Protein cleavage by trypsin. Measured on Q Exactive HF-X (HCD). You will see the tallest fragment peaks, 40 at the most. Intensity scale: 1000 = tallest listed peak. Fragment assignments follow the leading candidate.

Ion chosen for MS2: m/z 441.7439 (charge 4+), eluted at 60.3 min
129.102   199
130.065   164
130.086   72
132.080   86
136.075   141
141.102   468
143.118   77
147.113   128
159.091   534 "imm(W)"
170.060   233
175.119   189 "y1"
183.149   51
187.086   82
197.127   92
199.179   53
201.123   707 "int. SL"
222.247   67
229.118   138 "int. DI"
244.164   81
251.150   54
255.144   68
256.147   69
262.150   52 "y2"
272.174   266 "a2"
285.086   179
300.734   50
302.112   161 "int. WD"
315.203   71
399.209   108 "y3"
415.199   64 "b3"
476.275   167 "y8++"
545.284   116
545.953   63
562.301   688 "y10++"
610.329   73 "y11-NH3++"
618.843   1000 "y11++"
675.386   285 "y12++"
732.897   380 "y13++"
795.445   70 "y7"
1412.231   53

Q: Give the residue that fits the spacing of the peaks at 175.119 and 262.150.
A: The gap amounts to 87.031; the matching residue is serine (S) at residue mass 87.032.

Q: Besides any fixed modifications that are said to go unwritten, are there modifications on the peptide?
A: None.

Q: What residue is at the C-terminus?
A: R = arginine.

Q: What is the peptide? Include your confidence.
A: IWDILGDRPSLVHSR (98%)